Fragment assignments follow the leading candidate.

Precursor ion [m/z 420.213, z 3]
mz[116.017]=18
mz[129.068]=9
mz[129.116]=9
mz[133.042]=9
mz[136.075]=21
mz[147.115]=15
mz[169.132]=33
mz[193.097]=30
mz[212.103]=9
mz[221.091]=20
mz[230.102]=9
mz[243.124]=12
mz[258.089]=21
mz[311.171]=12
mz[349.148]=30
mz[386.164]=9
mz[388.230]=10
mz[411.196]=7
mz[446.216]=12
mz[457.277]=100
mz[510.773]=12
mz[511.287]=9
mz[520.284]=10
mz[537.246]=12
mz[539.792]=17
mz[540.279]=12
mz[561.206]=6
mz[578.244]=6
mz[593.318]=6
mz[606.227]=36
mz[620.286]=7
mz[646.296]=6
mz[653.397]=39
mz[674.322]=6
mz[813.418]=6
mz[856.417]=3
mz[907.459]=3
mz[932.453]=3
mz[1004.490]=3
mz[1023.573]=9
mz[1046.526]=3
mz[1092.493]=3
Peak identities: 147.115 -> y1, 457.277 -> y4, 653.397 -> y6, 813.418 -> y7, 221.091 -> b2, 349.148 -> b3, 606.227 -> b5, 193.097 -> a2, 212.103 -> internal PN, 258.089 -> internal PC[Carbamidomethyl], 311.171 -> internal VPN, 133.042 -> imm(C(cam)), 136.075 -> imm(Y)
Best hit: GYQPC[Carbamidomethyl]PVPNVK (99%)
Molecular formula: C56H87N15O16S
Matched intensity: 57%
Cleavages seen: 6 of 10
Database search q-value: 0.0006
Neutral mass: 1257.617 Da
Order not shown by the fragments: G1-Y2, P6-V7, P8-V10

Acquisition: Experimental condition: organism: Schwanniomyces etchellsii; strain: CECT 11406; material: yeast cells. Enzyme: trypsin. The mass spectrometer used for acquisition was TripleTOF 6600+.